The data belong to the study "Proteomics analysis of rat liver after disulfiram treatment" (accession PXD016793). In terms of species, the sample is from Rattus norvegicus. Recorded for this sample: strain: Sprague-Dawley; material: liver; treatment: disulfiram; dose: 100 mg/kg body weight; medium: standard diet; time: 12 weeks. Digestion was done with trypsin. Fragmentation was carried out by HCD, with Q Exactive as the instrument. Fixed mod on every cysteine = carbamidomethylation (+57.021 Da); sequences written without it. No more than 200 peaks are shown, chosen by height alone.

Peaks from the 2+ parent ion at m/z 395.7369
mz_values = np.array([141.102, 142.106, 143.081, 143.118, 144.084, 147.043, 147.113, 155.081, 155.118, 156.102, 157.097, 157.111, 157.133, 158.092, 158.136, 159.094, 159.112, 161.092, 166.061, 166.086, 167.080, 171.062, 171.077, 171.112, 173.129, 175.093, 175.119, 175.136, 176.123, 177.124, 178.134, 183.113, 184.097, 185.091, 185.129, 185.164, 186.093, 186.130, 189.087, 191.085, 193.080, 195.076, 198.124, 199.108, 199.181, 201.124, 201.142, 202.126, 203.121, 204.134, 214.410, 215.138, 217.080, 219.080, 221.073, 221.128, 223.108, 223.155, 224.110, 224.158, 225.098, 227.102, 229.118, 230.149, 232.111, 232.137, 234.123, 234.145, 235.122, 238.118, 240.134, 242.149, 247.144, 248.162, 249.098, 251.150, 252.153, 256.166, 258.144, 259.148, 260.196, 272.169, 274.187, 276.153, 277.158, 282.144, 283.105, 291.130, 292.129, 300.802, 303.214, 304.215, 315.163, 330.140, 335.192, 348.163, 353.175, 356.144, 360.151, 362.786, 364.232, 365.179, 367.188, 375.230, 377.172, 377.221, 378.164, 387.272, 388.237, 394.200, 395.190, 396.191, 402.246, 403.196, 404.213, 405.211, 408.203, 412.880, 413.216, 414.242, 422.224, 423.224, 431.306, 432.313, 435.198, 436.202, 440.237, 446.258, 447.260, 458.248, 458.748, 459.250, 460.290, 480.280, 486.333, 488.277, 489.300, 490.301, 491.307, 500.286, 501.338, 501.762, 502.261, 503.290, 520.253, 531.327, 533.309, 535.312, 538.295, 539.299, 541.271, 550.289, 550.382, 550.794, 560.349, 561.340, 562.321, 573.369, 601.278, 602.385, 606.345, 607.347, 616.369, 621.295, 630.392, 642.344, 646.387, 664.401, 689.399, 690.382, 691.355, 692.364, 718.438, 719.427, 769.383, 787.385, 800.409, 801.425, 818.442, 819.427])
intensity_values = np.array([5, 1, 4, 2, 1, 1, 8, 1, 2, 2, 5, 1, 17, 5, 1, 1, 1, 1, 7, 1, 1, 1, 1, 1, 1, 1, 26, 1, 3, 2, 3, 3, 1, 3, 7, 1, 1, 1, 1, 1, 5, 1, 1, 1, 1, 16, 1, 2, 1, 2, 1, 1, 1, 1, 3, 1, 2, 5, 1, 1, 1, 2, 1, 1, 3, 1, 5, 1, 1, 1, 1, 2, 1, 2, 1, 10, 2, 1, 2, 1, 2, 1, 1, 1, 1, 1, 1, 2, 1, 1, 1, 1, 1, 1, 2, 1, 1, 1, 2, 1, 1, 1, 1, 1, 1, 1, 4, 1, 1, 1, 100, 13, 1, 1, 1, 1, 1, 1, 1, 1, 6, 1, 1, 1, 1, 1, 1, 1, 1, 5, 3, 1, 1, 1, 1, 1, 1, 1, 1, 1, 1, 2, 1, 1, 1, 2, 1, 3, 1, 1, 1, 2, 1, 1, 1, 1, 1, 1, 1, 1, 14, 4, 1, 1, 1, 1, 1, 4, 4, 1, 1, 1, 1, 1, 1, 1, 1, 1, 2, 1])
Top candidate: ALAISSTK [firm]
PTMs: none
Error: -0.5 ppm
Explained intensity: 16%
Bonds covered: 7 of 7
Protein: 3-oxoacyl-[acyl-carrier-protein] synthase, mitochondrial (Oxsm, G3V6R7)
Order not shown by the fragments: none
What each peak is: 157.13 is a2 | 606.35 is y6 | 147.11 is y1 | 185.13 is b2 | 422.22 is y4 | 607.35 is y6 isotope | 535.31 is y5 | 335.19 is y3 | 248.16 is y2 | 256.17 is b3 | 158.14 is a2 isotope | 423.22 is y4 isotope | 719.43 is y7 | 186.13 is b2 isotope | 404.21 is y4-H2O | 230.15 is y2-H2O